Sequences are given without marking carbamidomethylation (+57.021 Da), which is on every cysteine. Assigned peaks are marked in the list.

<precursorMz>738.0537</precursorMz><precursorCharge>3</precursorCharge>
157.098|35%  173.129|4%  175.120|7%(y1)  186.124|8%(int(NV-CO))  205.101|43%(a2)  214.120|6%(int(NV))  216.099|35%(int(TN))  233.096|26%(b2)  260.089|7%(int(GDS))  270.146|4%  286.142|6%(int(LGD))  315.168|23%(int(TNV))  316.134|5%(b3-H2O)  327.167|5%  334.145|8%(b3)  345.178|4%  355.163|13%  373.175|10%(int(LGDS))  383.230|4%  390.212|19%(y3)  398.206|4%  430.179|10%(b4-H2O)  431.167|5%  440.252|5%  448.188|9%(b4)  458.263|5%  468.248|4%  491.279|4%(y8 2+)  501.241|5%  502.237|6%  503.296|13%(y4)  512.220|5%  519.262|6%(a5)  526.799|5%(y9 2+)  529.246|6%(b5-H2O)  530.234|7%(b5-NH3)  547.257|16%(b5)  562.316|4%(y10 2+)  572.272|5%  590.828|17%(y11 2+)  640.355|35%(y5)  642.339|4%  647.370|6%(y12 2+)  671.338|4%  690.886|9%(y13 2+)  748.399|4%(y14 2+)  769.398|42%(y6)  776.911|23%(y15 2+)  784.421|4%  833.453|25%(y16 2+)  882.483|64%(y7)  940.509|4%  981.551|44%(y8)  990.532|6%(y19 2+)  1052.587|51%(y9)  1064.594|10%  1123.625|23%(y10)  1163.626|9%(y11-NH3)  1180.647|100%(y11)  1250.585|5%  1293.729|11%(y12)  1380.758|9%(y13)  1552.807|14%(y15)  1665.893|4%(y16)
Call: TMTNVLGDSIGAAVIEHLSQR (firm)
PTMs: none | Theoretical neutral mass: 2211.1318 Da | Precursor mass error: +3.4 ppm | Bonds covered: 18 of 20 | Protein match: Amino acid transporter (SLC1A6, A0A6J2CEN6) | Residues: 505-525

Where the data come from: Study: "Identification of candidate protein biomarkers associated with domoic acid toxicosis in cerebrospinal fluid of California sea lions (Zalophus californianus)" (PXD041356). The origin of the sample is Zalophus californianus. Sample conditions: material: cerebrospinal fluid; setting: stranded animals in rehabilitation, collected post-mortem. The protein sample was treated with trypsin for digestion. Mass spectrometer: Orbitrap Fusion Lumos.